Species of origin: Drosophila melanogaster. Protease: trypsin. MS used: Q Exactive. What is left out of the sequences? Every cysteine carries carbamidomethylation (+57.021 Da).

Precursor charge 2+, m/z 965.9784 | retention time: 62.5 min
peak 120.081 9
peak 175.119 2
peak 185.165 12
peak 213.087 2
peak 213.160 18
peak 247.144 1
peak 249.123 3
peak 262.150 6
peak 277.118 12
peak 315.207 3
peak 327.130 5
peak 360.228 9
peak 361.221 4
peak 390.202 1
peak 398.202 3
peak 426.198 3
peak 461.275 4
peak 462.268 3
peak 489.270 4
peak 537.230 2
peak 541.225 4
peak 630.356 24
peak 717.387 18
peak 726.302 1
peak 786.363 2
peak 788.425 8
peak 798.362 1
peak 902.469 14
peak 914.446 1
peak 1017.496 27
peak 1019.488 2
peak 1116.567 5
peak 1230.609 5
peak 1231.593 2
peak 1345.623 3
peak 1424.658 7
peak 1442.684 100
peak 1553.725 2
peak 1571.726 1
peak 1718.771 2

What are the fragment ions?
1442.684 -> y14; 1017.496 -> y10; 630.356 -> y6; 213.160 -> b2; 717.387 -> y7; 902.469 -> y9; 277.118 -> int. FE; 185.165 -> a2; 120.081 -> immonium F; 360.228 -> b3; 788.425 -> y8; 1424.658 -> y14-H2O; 262.150 -> y2; 1116.567 -> y11; 327.130 -> int. PDN; 1230.609 -> y12; 489.270 -> b4; 361.221 -> y3; 461.275 -> a4; 541.225 -> int. PDNVD; 462.268 -> y4; 249.123 -> int. FE-CO; 426.198 -> int. PDNV; 1345.623 -> y13; 175.119 -> y1; 213.087 -> int. PD; 1553.725 -> b15-NH3; 786.363 -> y15 2+; 1571.726 -> y15; 798.362 -> b7-NH3; 247.144 -> int. VF

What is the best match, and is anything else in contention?
LVFEPDNVDNASPATVSR
Reliability: near certain
Not ruled out: none found